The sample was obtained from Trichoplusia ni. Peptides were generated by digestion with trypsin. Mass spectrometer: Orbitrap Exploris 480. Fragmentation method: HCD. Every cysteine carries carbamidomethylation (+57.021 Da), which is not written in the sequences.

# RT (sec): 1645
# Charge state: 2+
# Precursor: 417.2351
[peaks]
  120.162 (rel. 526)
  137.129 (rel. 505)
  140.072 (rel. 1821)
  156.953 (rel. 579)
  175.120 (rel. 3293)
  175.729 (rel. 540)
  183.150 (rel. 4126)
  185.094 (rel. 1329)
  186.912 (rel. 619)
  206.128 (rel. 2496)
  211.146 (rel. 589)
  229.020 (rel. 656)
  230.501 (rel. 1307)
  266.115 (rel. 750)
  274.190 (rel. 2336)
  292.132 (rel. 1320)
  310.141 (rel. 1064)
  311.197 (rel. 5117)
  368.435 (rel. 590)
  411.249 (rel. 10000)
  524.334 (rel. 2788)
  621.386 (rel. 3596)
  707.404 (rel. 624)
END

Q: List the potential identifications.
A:
#1 [-17.0265]-QTPIHVR [0.99]

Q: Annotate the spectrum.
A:
y3	411.249
y5²⁺	311.197
internal-PI-CO	183.150
y5	621.386
y1	175.120
y4	524.334
y2	274.190
a2	185.094
b3-H2O	292.132
b3	310.141
internal-PI	211.146